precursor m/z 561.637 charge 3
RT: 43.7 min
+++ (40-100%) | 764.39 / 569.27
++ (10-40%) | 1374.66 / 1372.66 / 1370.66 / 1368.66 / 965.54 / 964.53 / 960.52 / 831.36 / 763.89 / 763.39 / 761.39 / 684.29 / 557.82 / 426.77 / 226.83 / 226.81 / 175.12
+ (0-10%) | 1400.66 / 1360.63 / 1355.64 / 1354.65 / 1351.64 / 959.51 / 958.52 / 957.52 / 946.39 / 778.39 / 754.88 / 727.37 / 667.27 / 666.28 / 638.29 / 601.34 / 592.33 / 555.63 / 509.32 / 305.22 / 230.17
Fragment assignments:
175.12,y1 +R
569.27,y5
684.29,y6 +N[+0.9840]
831.36,y7 +F
946.39,y8 +D
426.77,b2 2+ +[+304.2071]-K[+304.2071]D
557.82,b4 2+ +FN[+0.9840]
601.34,b5 2+ +S
666.28,y6-H2O
667.27,y6-NH3
592.33,b5-H2O 2+
555.63,parent-H2O 3+
305.22,tag ion
Candidate peptides:
1. [+304.2071]-K[+304.2071]DFN[+0.9840]SYGSR (0.99)
Molecular formula: C62[13C]14H117N15[15N]4O23
Matched intensity: 38%
Backbone bonds with an ion: 6 of 8
Precursor neutral mass: 1681.889 Da
Stretches of unproven order: Y6-S8

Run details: Protease: trypsin. Run on Orbitrap Fusion Lumos.